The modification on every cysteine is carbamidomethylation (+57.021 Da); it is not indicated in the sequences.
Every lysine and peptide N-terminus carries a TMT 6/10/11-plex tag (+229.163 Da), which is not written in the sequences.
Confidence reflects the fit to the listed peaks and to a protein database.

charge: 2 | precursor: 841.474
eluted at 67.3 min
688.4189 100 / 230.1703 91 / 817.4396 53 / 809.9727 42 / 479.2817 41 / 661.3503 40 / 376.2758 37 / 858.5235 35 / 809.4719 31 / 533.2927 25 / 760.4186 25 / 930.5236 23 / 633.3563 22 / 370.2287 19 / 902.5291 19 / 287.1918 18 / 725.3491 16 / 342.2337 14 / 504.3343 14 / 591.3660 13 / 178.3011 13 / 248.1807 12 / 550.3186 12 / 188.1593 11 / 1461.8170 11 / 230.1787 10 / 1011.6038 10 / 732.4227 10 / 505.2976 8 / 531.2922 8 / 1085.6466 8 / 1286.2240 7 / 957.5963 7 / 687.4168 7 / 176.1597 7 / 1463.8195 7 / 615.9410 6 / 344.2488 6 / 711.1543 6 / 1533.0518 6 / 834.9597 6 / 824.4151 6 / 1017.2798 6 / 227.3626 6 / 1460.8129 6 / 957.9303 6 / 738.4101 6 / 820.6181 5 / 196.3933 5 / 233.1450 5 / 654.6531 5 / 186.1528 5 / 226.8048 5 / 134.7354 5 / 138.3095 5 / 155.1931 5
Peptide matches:
#1 GM[Oxidation]YQVGLPSQK	0.99
Chemical formula: C69[13C]8H126N16[15N]2O21S
Theoretical neutral mass: 1680.9275 Da
Share of listed intensity explained: 64%
Bond coverage: 8 of 10
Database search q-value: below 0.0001
Stretches of unproven order: M2-Y3, G6-L7
Interpreted peaks:
tag ion 230.1703
b1 287.1918
b2-CH4SO 370.2287
y1 376.2758
y2 504.3343
b3-CH4SO 533.2927
y3 591.3660
b4-CH4SO 661.3503
y4 688.4189
b4 725.3491
b5-CH4SO 760.4186
precursor-CH4SO^2 809.4719
precursor-CH4SO^2 iso1 809.9727
b6-CH4SO 817.4396
b5 824.4151
y6 858.5235
b7-CH4SO 930.5236
y7 957.5963
y8 1085.6466

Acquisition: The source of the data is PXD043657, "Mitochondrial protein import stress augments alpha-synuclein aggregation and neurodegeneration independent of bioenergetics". The material is from Mus musculus. Mouse model of Parkinson disease expressing A53T alpha-synuclein was compared with the same model carrying a mild mitochondrial protein import clogger (Ant1 mutant). Detergent-insoluble fractions of spinal cord were analysed by TMT proteomics to find co-aggregating mitochondrial proteins. Experimental condition: material: spinal cord, Triton X-100 insoluble fraction; extract: 0.5% Triton X-100 insoluble fraction. Protease used: trypsin. Measurements were performed with Orbitrap Fusion Lumos as the instrument.